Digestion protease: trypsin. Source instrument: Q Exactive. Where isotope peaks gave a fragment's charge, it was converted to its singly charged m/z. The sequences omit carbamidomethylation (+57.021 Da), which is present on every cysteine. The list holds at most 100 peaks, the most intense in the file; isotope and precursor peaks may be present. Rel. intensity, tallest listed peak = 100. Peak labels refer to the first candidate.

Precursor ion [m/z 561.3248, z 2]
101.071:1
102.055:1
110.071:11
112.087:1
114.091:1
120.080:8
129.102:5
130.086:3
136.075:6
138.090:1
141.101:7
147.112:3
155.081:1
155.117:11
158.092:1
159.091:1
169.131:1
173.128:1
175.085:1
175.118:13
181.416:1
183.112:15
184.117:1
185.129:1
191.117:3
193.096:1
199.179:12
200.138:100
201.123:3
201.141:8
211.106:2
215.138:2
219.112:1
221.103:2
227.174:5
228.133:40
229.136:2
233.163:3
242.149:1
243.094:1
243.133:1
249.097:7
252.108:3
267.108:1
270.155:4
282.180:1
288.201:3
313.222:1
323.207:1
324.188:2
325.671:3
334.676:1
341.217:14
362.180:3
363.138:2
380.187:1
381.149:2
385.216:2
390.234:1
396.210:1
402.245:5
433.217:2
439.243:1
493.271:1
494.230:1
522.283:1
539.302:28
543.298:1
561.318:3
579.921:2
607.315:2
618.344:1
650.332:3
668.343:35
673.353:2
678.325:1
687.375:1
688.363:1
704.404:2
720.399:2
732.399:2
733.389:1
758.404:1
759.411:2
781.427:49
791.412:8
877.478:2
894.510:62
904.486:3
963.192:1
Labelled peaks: 175.12 y1+, 288.20 y2+, 402.25 y3+, 539.30 y4+, 270.16 y4++, 668.34 y5+, 334.68 y5++, 781.43 y6+, 894.51 y7+, 228.13 b2+, 341.22 b3+, 720.40 b6+, 158.09 y1-NH3+, 385.22 y3-NH3+, 650.33 y5-H2O+, 325.67 y5-H2O++, 877.48 y7-NH3+, 439.24 y7-NH3++, 211.11 b2-NH3+, 323.21 b3-H2O+, 324.19 b3-NH3+, 200.14 a2+, 313.22 a3+, 561.32 precursor++, 199.18 int. IL-CO, 215.14 int. IE-CO, 227.17 int. IL, 243.13 int. IE, 249.10 int. EH-H2O, 252.11 int. HN, 267.11 int. EH, 363.14 int. EHN-H2O, 381.15 int. EHN, 493.27 int. LIEH, 494.23 int. IEHN, 102.06 immonium E, 110.07 immonium H, 112.09 immonium R-NH3, 201.14 a2+ M+1, 229.14 b2+ M+1
Sequence: NILIEHNLR, probability 0.99
PTMs: none
Chemical formula: C49H84N16O14
Theoretical neutral mass: 1120.6353 Da
Error: -0.2 ppm
Cleavages seen: 7 of 8
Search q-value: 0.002
Observed mass: 1120.635 Da